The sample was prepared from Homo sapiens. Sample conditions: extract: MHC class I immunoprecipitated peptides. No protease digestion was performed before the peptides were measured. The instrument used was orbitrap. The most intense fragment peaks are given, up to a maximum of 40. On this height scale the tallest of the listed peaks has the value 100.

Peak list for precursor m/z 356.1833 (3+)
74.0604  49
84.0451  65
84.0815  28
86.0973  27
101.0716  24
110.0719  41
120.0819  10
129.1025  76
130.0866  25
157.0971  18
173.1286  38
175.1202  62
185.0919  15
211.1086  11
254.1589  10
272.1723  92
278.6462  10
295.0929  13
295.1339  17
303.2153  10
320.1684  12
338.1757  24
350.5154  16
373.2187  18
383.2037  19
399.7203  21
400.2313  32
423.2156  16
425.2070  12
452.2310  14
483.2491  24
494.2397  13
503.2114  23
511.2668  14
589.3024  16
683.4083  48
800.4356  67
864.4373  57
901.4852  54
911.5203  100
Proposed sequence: SIHNSQQPR
Match confidence: 99%
Mods: none | Formula: C43H71N17O15 | Calculated monoisotopic mass: 1065.5316 Da | Precursor mass error: -3.3 ppm | Share of listed intensity explained: 40% | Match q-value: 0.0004 | Source protein: Spermatogenesis-associated serine-rich protein 2 (SPATS2, Q86XZ4) | Protein's organism: Homo sapiens
Explained peaks:
- y2, 272.1723
- imm(Q-NH3), 84.0451
- y1, 175.1202
- imm(H), 110.0719
- a2, 173.1286
- y3, 400.2313
- imm(L/I), 86.0973
- b3, 338.1757
- imm(Q), 101.0716
- y3-NH3, 383.2037
- parent-NH3+++, 350.5154
- b4, 452.2310
- y4-NH3, 511.2668
- y7-NH3++, 425.2070
- b3-H2O, 320.1684